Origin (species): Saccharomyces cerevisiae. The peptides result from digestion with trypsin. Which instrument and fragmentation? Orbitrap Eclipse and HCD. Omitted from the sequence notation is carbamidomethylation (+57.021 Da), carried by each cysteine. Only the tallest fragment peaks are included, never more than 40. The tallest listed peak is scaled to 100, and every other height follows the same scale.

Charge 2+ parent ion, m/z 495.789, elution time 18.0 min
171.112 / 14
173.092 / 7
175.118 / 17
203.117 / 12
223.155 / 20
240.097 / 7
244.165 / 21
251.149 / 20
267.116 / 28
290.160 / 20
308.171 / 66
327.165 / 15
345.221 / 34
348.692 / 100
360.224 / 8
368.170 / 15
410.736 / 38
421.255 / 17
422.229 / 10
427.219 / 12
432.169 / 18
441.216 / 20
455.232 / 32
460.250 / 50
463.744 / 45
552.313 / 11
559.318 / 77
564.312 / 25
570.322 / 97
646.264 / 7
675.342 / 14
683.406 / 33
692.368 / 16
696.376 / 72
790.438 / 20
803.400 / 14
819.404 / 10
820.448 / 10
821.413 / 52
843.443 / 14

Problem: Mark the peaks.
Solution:
244.165	y2 +PK
570.322	y5 +PQT
683.406	y6 +I
410.736	y7 2+ +H
171.112	b2 +GI
308.171	b3 +H
421.255	b4 +I
552.313	y5-H2O
290.160	b3-H2O
327.165	int PQT

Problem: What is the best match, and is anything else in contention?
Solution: GIHIPQTPK
Estimated probability: 0.99

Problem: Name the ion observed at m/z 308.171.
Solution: Peak at m/z 308.171, assigned b3: the first 3 residues (GIH), charge 1+.

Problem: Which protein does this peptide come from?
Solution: Pleiotropic ABC efflux transporter of multiple drugs (PDR5, P33302), residues 437 to 445.